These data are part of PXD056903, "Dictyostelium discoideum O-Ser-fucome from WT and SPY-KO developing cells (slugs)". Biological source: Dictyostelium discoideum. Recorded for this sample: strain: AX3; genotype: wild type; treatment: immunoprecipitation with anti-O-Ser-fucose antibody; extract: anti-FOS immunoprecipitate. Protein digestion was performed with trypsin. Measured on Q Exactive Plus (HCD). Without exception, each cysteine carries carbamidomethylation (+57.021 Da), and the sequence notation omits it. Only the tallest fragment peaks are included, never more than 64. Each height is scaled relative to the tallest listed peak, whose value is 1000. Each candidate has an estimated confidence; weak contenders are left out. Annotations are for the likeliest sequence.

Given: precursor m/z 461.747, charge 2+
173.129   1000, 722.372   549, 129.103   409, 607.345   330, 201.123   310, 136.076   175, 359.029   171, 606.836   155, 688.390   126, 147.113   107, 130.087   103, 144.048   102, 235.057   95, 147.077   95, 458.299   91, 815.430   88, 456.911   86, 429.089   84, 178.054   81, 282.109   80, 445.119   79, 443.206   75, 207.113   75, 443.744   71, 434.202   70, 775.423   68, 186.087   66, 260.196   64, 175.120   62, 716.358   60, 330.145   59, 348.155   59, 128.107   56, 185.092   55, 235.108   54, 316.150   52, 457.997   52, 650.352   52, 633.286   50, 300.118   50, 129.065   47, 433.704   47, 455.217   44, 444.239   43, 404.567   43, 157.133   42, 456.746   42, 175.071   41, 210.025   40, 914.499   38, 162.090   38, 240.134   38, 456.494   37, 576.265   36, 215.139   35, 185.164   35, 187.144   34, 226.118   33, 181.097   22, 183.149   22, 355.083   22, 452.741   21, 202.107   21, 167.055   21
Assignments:
147.113: y_1+
260.196: y_2+
607.345: y_5+
722.372: y_6+
201.123: b_2+
316.150: b_3+
129.103: y_1-H2O+
130.087: y_1-NH3+
173.129: a_2+
452.741: parent-H2O++
185.092: internal-PS
282.109: internal-DPS-H2O
300.118: internal-DPS
330.145: internal-PSY-H2O
348.155: internal-PSY
136.076: immonium Y
Top candidate: TVDPSYLK
Conf.: probable, 95%
Could also be: -
Modified residues: none
Elemental formula: C42H67N9O14
Explained intensity: 54%
Bonds covered: 4 of 7
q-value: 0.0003
Source protein: Mitochondrial-processing peptidase subunit beta (mppB, Q4W6B5)
Neutral mass: 921.479 Da
Order not shown by the fragments: T1-V2, P4-Y6